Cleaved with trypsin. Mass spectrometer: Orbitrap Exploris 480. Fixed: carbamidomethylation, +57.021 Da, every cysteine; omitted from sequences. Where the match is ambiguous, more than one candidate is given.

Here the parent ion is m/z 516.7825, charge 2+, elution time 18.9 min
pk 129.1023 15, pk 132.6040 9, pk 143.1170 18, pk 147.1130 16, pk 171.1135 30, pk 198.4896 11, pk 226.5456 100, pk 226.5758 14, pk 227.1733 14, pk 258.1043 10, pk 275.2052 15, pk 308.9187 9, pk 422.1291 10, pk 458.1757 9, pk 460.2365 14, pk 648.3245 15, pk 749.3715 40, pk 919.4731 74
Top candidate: IGLTDEEKK [0.99]
Elemental formula: C44H77N11O17; Calculated monoisotopic mass: 1031.5499 Da; Mass error: +0.5 ppm; Explained intensity: 56%; Cleavages seen: 6 of 8; Source protein: Redox-regulated ATPase YchF (ychF, A0A7V4NGM7); Residues: 170-178; Order not shown by the fragments: D5-E7
Ions assigned:
147.1130  y1
275.2052  y2
648.3245  y5
749.3715  y6
919.4731  y8
460.2365  y8^2
171.1135  b2
129.1023  y1-18
143.1170  a2